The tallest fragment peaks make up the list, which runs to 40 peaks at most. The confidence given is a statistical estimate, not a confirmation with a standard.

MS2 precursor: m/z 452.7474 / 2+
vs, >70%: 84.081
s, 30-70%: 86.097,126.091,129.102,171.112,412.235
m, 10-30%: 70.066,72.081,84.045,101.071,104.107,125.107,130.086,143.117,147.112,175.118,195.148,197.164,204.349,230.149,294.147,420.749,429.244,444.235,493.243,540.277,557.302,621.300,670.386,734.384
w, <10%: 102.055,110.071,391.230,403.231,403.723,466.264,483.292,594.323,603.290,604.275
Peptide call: [Acetyl]-KLQAQM[Oxidation]K [0.90]
PTMs: acetylation on the N-terminus and oxidation on M6
Formula: C38H69N11O12S
Calculated mass: 903.4848 Da
Mass error: -5.0 ppm
Share of listed intensity explained: 62%
Cleavages seen: 6 of 6
Observed mass: 903.480 Da
Order taken from the database: none
Marked peaks:
84.045: immonium Q-NH3
84.081: immonium K-NH3
86.097: immonium L/I
101.071: immonium Q
129.102: y1-H2O
130.086: y1-NH3
143.117: a1
147.112: y1
171.112: b1
230.149: y2-CH4SO
294.147: y2
420.749: precursor-CH4SO 2+
429.244: y4-CH4SO
444.235: precursor-NH3 2+
466.264: b4-NH3
483.292: b4
493.243: y4
557.302: y5-CH4SO
594.323: b5-NH3
604.275: y5-NH3
621.300: y5
670.386: y6-CH4SO
734.384: y6

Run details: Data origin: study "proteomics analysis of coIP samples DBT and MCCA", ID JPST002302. The sample originates from Mus musculus. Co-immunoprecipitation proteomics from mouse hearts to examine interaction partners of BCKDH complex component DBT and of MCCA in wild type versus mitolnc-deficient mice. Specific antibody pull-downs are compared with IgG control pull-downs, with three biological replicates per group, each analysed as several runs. Recorded for this sample: genotype: wild type; treatment: anti-MCCA antibody pull-down. The enzyme used for digestion was trypsin. Tandem mass spectra were obtained on Q Exactive by means of HCD fragmentation.